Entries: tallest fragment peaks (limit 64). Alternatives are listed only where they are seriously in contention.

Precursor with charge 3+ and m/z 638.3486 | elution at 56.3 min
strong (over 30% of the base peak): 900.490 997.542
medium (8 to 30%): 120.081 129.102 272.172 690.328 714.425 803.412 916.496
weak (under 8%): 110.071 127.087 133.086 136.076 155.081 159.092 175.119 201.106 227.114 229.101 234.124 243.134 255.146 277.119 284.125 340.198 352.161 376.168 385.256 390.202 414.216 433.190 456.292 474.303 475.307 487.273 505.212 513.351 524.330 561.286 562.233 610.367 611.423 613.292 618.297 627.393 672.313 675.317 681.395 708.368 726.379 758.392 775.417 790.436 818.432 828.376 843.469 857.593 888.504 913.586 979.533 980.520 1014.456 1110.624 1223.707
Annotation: 175.119 = y1+, 272.172 = y2+, 385.256 = y3+, 513.351 = y4+, 627.393 = y5+, 714.425 = y6+, 843.469 = y7+, 900.490 = y8+, 997.542 = y9+, 1110.624 = y10+, 1223.707 = y11+, 414.216 = b4+, 561.286 = b5+, 690.328 = b6+, 803.412 = b7+, 916.496 = b8+, 255.146 = y2-NH3+, 610.367 = y5-NH3+, 979.533 = y9-H2O+, 980.520 = y9-NH3+, 133.086 = b3-H2O++, 672.313 = b6-H2O+, 775.417 = a7+, 888.504 = a8+, 127.087 = internal GP-CO, 155.081 = internal GP, 201.106 = internal PM-CO, 229.101 = internal PM, 243.134 = internal EL, 277.119 = internal FE, 284.125 = internal PGE, 376.168 = internal PMF, 390.202 = internal FEL, 433.190 = internal GPMF, 505.212 = internal PMFE, 613.292 = internal PGESNK, 618.297 = internal PMFEL, 120.081 = imm. F
ID: KGPMFELLPGESNKIPR
Confidence: 99%
Could also be: none found
Mods: none | Monoisotopic mass: 1912.0241 Da | Mass error: -0.0 ppm | Bonds covered: 13 of 16 | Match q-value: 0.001 | Protein: Serglycin (SRGN, P10124) | Location: 53-69 | Stretches of unproven order: K1-M4

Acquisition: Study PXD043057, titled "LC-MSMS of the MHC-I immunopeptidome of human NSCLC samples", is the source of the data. Taxon: Homo sapiens. Conditions of this sample: material: lung tumor tissue; clinical group: non-small cell lung carcinoma; extract: MHC class I immunoprecipitation (W6/32), eluted peptides. Peptides analyzed as is, no protease digest. Mass spectrometer used: orbitrap.